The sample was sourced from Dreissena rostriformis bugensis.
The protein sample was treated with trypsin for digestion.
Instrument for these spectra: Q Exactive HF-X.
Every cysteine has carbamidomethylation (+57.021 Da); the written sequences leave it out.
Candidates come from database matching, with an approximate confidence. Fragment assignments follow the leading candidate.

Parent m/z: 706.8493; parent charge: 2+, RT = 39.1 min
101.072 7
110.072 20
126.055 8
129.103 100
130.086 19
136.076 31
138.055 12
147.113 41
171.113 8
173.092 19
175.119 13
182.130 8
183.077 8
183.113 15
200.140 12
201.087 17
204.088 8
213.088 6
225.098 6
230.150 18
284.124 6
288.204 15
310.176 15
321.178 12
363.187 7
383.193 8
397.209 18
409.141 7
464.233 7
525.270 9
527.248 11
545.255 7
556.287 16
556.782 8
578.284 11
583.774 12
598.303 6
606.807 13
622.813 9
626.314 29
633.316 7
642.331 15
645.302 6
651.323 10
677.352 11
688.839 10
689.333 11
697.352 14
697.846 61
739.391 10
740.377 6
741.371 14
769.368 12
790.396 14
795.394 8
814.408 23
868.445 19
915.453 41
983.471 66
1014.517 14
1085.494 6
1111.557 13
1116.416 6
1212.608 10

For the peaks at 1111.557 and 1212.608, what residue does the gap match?
They sit 101.051 apart, and that matches threonine (T) (residue mass 101.048).

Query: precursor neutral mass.
Result 1411.684 Da; calc: (m/z − 1.00728) × 2.

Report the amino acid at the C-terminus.
K = lysine.

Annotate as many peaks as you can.
147.113: y1+ | 310.176: y2+ | 397.209: y3+ | 525.270: y4+ | 626.314: y5+ | 739.391: y6+ | 868.445: y7+ | 983.471: y8+ | 1111.557: y9+ | 556.287: y9++ | 1212.608: y10+ | 606.807: y10++ | 642.331: y11++ | 201.087: b2+ | 545.255: b5+ | 129.103: y1-H2O+ | 130.086: y1-NH3+ | 598.303: y10-NH3++ | 633.316: y11-H2O++ | 183.077: b2-H2O+ | 284.124: b3-H2O+ | 527.248: b5-H2O+ | 769.368: b7-H2O+ | 1085.494: b10-H2O+ | 173.092: a2+ | 697.846: prec-H2O++ | 230.150: int. TK | 101.072: imm. Q | 136.076: imm. Y

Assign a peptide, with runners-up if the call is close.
{"EATKDEITQSYK": 0.99}